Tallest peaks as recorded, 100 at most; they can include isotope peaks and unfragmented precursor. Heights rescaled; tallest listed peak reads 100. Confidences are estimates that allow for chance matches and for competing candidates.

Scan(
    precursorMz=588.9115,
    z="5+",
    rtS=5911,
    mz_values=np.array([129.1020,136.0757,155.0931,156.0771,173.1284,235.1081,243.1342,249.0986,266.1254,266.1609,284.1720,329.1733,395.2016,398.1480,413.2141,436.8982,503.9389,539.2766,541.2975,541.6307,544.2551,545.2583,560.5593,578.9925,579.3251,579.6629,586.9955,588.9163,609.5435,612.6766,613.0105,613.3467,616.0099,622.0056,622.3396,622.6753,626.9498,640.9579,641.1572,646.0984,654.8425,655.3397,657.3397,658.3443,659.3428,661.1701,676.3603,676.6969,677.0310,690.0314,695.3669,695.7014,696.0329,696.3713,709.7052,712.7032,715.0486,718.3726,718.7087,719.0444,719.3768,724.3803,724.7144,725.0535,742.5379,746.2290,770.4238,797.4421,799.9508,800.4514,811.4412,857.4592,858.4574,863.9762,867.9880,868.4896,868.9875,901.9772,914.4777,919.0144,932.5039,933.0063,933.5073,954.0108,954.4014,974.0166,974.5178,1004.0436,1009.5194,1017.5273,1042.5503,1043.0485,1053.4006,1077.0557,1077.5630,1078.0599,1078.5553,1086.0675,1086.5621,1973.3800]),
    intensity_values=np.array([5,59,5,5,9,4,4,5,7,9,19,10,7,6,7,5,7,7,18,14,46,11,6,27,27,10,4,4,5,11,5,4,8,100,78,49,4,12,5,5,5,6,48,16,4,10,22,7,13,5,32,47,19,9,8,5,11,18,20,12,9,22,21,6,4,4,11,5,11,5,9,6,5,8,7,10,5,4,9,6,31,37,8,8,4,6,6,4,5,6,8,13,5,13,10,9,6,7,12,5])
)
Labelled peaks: y1-H2O at 129.10; Imm-Y at 136.08; int. LE at 243.13; b2-NH3 at 249.10; b2 at 266.13; y2-H2O at 266.16; y2 at 284.17; y5++ at 329.17; y3-H2O at 395.20; int. MEH at 398.15; y3 at 413.21; b11+++ at 436.90; y9++ at 539.28; b14+++ at 541.30; b14+++ 13C at 541.63; y4 at 544.26; y4 13C at 545.26; b15+++ at 578.99; b15+++ 13C at 579.33; b15+++ 13C2 at 579.66; precursor^5 at 588.92; b16+++ at 622.01; b16+++ 13C at 622.34; b16+++ 13C2 at 622.68; b11++ at 654.84; b11++ 13C at 655.34; y5 at 657.34; y5 13C at 658.34; y5 13C2 at 659.34; b17+++ at 676.36; b17+++ 13C at 676.70; b17+++ 13C2 at 677.03; b18+++ at 695.37; b18+++ 13C at 695.70; b18+++ 13C2 at 696.03; b18+++ 13C3 at 696.37; b19+++ at 724.38; b19+++ 13C at 724.71; b19+++ 13C2 at 725.05; y6 at 770.42; b14++ at 811.44; y7 at 857.46; y7 13C at 858.46; b15++ at 867.99; b15++ 13C at 868.49; b15++ 13C2 at 868.99; y8 at 914.48; b16++ at 932.50; b16++ 13C at 933.01; b16++ 13C2 at 933.51; b18++ at 1042.55; b18++ 13C at 1043.05; b19-H2O++ at 1077.06; b19-H2O++ 13C at 1077.56; b19-H2O++ 13C2 at 1078.06; b19-H2O++ 13C3 at 1078.56; b19++ at 1086.07; b19++ 13C at 1086.56
Candidate sequences:
1) HQTNVTSRLRDSLILEYGSLLMEHK: 0.99
PTMs: none
Monoisotopic mass: 2939.5287 Da
Precursor mass error: -2.6 ppm
Share of listed intensity explained: 78%
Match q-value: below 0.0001
Species: Trichoplusia ni
Measured neutral mass: 2939.521 Da
Order not fixed by the main ion series: H1-Q2, T3-D11, S12-I14, H24-K25

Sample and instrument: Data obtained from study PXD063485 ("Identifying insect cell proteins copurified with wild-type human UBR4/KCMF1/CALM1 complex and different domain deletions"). The analysed material came from Trichoplusia ni. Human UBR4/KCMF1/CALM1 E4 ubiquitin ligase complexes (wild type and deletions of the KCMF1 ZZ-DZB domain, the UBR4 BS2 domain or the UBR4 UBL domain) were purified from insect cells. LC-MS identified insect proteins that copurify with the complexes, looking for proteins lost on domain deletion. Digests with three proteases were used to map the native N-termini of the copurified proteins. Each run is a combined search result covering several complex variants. Experimental condition: strain: High Five cells; material: purified recombinant human UBR4/KCMF1/CALM1 complex with copurified insect proteins; extract: HisTrap affinity and size-exclusion purification. Peptides were produced with trypsin as the protease. The spectra come from Orbitrap Exploris 480, and fragmentation was by HCD.